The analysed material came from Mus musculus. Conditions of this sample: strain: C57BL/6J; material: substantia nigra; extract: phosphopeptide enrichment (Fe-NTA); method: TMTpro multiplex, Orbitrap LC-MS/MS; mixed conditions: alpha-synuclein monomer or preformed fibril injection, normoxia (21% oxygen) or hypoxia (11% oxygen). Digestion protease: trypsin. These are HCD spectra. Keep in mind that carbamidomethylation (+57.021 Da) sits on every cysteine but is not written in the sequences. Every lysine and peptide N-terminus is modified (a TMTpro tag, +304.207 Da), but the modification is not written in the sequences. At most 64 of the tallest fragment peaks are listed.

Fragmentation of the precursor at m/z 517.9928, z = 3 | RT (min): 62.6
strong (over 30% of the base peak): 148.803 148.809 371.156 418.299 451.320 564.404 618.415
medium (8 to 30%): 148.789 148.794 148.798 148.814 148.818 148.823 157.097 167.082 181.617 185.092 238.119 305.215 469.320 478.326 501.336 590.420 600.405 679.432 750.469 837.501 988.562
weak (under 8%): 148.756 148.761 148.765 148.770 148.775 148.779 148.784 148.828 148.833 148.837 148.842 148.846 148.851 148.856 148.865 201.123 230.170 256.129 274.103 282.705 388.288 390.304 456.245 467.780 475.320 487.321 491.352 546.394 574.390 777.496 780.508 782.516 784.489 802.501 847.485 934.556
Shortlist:
- LTVPSADLK (confident, 99%)
Mods: only the fixed ones; Calculated mass: 1550.9529 Da; Share of listed intensity explained: 63%; Cleavages seen: 7 of 8; Taxon: Mus musculus; Order not fixed by the main ion series: T2-V3
Peaks accounted for: 451.320 (y1), 564.404 (y2), 282.705 (y2²⁺), 679.432 (y3), 750.469 (y4), 837.501 (y5), 934.556 (y6), 467.780 (y6²⁺), 418.299 (b1), 618.415 (b3), 802.501 (b5), 988.562 (b7), 546.394 (y2-H2O), 501.336 (b2-H2O), 600.405 (b3-H2O), 784.489 (b5-H2O), 390.304 (a1), 491.352 (a2), 590.420 (a3), 157.097 (internal PS-CO), 167.082 (internal PS-H2O), 185.092 (internal PS), 201.123 (internal TV), 238.119 (internal PSA-H2O), 256.129 (internal PSA), 274.103 (internal SAD), 371.156 (internal PSAD), 305.215 (intact tag)